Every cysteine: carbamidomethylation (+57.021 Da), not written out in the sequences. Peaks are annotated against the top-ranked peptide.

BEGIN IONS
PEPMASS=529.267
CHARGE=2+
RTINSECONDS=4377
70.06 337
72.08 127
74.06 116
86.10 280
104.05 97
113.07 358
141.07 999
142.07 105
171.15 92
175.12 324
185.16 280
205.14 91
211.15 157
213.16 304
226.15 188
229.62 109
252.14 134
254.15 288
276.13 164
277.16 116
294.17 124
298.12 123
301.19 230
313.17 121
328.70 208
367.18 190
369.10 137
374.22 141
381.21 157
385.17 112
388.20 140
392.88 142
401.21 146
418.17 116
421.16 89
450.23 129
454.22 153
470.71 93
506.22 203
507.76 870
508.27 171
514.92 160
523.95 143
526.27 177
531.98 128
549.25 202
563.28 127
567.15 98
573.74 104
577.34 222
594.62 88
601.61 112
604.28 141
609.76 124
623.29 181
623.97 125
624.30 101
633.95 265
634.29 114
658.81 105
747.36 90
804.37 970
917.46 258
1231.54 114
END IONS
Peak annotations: y1+ at 175.12, y4+ at 526.27, y6+ at 804.37, y7+ at 917.46, b1+ at 141.07, b2+ at 254.15, b3+ at 401.21, y4-H2O+ at 508.27, y7-H2O++ at 450.23, a1+ at 113.07, a2+ at 226.15, immonium P at 70.06, immonium V at 72.08, immonium L/I at 86.10, b1+ 13C at 142.07
Hits:
1) (+43.01)-PLFMDVHR 80%
2) none of these 20%
Measured neutral mass: 1056.519 Da

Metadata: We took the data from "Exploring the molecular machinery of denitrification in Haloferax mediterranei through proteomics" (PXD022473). Sampled organism(s): Haloferax mediterranei ATCC 33500. Sample details: strain: R-4 (ATCC 33500); material: membrane fraction (detergent micelles); genotype: wild type; treatment: anaerobic with 50 mM nitrate (denitrifying); time: 6 days anaerobic incubation; medium: 20% salt water with 0.5% yeast extract; extract: Triton X-100 solubilised membrane proteins; method: reversed-phase peptide LC, positive ESI QTOF, Auto MS/MS. The proteins were cleaved with trypsin. Fragmentation by CID.